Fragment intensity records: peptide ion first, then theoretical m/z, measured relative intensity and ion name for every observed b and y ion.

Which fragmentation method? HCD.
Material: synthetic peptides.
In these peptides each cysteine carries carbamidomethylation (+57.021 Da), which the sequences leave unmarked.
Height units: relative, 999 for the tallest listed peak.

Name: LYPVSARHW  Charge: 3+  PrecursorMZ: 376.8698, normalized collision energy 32
205.10 60 y1
277.15 30 b2
285.15 20 y4 2+
328.67 30 y5 2+
342.16 110 y2
378.20 30 y6 2+
426.73 100 y7 2+
498.26 20 y3
569.29 100 y4
656.33 999 y5
755.39 490 y6
852.45 30 y7

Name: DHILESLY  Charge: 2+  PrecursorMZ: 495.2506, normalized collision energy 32
182.08 999 y1
253.09 619 b2
295.17 60 y2
348.17 70 b6 2+
366.18 789 b3
479.26 330 b4
608.30 290 b5
695.34 300 b6
808.42 30 b7

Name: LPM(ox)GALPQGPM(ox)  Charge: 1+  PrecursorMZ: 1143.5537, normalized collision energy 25
263.11 30 y2
320.13 60 y3
486.24 60 b5
545.24 999 y5
599.32 230 b6
658.32 90 y6
696.37 10 b7
786.38 20 y8
824.43 110 b8
881.45 90 b9
933.42 20 y9
1030.47 20 y10

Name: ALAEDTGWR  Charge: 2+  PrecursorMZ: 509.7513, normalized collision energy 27
175.12 20 y1
185.13 400 b2
256.17 90 b3
361.20 10 y2
385.21 20 b4
417.69 50 y7 2+
418.22 50 y3
474.23 40 y8 2+
519.27 120 y4
634.29 260 y5
763.34 300 y6
834.37 999 y7
947.46 20 y8

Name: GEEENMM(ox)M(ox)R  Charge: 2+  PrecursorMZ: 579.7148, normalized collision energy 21
175.12 111 y1
187.07 688 b2
316.11 311 b3
322.15 266 y2
357.64 44 y5 2+
422.16 67 y6 2+
445.16 311 b4
469.19 733 y3
486.68 999 y7 2+
551.20 67 y8 2+
559.20 133 b5
600.23 511 y4
690.24 155 b6
714.27 910 y5
837.28 67 b7
843.32 666 y6
972.36 488 y7
984.31 22 b8